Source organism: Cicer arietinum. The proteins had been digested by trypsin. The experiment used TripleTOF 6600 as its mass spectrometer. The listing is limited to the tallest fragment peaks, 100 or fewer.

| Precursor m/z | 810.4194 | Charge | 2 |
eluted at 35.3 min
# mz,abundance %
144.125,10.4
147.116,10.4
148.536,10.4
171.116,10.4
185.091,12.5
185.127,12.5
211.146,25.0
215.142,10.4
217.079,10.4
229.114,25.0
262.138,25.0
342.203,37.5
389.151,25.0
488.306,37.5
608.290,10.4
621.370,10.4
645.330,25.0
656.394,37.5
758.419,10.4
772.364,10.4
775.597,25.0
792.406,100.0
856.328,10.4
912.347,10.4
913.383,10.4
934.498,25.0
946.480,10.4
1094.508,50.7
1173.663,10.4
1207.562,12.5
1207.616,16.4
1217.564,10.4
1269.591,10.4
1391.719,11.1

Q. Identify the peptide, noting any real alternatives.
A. EVLALC(cam)DYPALLDK (0.99)

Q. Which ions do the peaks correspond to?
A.
262.138,y2 +DK
488.306,y4 +LL
656.394,y6 +PA
934.498,y8 +DY
1094.508,y9 +C(cam)
1207.616,y10 +L
1391.719,y12 +LA
229.114,b2 +EV
342.203,b3 +L